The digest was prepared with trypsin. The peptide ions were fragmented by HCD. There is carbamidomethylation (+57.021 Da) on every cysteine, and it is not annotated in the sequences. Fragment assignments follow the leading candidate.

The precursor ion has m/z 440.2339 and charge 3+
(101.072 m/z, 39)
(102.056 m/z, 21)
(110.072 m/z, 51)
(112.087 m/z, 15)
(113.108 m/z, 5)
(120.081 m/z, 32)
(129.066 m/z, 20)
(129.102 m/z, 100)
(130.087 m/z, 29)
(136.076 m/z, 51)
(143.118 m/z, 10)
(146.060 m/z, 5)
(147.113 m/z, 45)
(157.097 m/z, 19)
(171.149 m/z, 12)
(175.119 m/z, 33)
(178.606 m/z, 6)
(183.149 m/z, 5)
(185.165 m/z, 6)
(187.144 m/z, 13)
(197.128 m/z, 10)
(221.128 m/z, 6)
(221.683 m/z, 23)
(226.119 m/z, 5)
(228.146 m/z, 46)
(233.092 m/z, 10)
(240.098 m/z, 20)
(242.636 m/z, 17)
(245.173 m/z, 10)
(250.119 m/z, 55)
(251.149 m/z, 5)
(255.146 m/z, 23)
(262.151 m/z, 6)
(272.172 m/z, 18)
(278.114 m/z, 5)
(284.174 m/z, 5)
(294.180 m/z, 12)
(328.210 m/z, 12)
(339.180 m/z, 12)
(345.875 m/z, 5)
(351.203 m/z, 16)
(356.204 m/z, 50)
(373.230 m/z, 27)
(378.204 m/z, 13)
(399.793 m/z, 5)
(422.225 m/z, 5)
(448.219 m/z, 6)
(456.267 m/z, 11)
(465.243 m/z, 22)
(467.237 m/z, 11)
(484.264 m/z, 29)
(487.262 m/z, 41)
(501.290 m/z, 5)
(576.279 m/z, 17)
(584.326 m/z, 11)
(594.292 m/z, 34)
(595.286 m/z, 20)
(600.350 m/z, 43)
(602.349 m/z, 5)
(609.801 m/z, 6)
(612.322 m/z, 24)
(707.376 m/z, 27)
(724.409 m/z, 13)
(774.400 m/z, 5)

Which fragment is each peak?
147.113,y1 +K
294.180,y2 +F
351.203,y3 +G
465.243,y4 +N
594.292,y5 +E
707.376,y6 +L
228.146,b2 +RA
356.204,b3 +Q
178.606,b3++
484.264,b4 +Q
242.636,b4++
612.322,b5 +Q
129.102,y1-H2O
130.087,y1-NH3
448.219,y4-NH3
576.279,y5-H2O
339.180,b3-NH3
467.237,b4-NH3
328.210,a3
456.267,a4
584.326,a5
101.072,imm. Q
102.056,imm. E
112.087,imm. R-NH3
120.081,imm. F

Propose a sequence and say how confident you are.
RAQQQLENGFK
Match confidence: high, 99%

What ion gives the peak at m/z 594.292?
mz=594.292; ion=y5; description=the last 5 residues (ENGFK), charge 1+

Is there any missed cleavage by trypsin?
1, on the C-terminal side of R1.